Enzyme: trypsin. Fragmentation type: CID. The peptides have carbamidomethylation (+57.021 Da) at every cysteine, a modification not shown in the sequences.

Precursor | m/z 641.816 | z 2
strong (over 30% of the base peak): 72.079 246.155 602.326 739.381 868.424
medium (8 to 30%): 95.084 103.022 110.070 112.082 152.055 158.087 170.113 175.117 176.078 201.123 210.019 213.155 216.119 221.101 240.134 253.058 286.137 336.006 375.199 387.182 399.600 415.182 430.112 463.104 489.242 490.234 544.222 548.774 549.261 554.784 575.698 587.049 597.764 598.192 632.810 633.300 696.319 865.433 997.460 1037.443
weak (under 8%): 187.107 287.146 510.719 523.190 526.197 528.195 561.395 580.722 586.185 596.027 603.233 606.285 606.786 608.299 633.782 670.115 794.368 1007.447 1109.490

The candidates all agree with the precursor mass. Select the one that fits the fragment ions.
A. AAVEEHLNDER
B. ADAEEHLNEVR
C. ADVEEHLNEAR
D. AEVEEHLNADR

Candidate C. Matched b and y fragment ions: 3 for A, 3 for B, 15 for C and 2 for D.

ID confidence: highly likely, 90%
Peak identities: Imm-V at 72.08; Imm-H at 110.07; y1 at 175.12; y2 at 246.16; b3 at 286.14; y3 at 375.20; b4 at 415.18; y4 at 489.24; y8-H2O 2+ at 490.23; b9-NH3 2+ at 510.72; b5 at 544.22; y9 2+ at 548.77; y10-NH3 2+ at 597.76; y5 at 602.33; y10 2+ at 606.29; y10 2+ 13C at 606.79; prec-H2O 2+ at 632.81; prec-NH3 2+ at 633.30; y6 at 739.38; b7 at 794.37; y7 at 868.42; y8 at 997.46; b9 at 1037.44